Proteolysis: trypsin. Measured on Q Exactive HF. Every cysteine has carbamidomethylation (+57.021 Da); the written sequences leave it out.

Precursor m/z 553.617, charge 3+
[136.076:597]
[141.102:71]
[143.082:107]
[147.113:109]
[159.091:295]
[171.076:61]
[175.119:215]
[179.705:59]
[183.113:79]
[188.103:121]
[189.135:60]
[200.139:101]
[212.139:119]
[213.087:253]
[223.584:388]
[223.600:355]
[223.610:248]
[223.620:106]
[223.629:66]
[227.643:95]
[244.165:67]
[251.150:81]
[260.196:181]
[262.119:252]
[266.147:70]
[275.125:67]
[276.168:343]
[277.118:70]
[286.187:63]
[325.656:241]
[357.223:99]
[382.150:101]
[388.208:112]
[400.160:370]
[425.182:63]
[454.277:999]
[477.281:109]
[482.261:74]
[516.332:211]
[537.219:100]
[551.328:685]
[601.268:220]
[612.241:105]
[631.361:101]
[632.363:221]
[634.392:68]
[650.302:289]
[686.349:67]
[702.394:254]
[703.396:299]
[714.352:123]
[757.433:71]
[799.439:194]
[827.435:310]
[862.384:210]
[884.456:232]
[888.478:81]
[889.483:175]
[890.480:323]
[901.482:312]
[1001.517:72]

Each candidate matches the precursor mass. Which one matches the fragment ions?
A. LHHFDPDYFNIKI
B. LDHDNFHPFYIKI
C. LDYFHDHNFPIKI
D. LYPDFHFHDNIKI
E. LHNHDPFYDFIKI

Pick A, LHHFDPDYFNIKI. Matching b and y ions: 8 for A, 1 for B, 1 for C, 2 for D and 2 for E.

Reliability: very strong
Labelled peaks: immonium Y at 136.076; y4^2+ at 244.165; b2 at 251.150; y2 at 260.196; b5^2+ at 325.656; b3 at 388.208; y5 at 634.392; b5 at 650.302; b7 at 862.384